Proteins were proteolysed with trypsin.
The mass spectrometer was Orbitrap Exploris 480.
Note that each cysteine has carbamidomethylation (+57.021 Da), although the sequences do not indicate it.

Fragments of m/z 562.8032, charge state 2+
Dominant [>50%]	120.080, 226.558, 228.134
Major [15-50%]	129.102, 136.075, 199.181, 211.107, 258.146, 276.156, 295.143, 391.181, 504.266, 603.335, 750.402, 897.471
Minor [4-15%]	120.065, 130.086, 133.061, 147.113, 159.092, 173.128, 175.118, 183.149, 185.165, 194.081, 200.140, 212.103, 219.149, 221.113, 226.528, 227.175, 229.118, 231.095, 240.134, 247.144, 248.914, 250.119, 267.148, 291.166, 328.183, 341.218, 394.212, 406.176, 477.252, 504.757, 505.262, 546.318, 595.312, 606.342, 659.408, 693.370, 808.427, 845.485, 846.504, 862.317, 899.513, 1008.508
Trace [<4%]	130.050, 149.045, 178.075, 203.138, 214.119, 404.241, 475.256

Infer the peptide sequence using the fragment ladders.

Precursor record: m/z 562.8032 | charge 2+ | neutral mass 1123.592 Da.

We read the y series from the C-terminus, starting from water plus a proton (19.018):
y1 147.113: +128.095 = K
y2 276.156: +129.043 = E
y3 391.181: +115.025 = D
y4 504.266: +113.085 = L/I
y5 603.335: +99.069 = V
y6 750.402: +147.067 = F
y7 897.471: +147.069 = F
From the last y ion up to MH+: 227.13 = a gap consistent with A + R, or L/I + N, or Q + V

Combined: {227.13}FFVLDEK. These steps give only the mass of each gap. L is written for L/I.

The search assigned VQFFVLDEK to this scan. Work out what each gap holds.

Gap 227.13 -> VQ (227.127)
Total: 1123.591 Da calculated, 1123.592 Da from the precursor.

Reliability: almost certain, 99%
Peak identities:
F immonium 120.080
y1-H2O 129.102
y1-NH3 130.086
y1 147.113
a2 200.140
b2-NH3 211.107
internal FV-CO 219.149
b2 228.134
internal LD 229.118
internal FV 247.144
y2-H2O 258.146
internal FF-CO 267.148
y2 276.156
internal FF 295.143
y3 391.181
internal FFV 394.212
internal FVLD 475.256
y4 504.266
y8-NH3++ 504.757
y5 603.335
y6 750.402
y7 897.471
y8-NH3 1008.508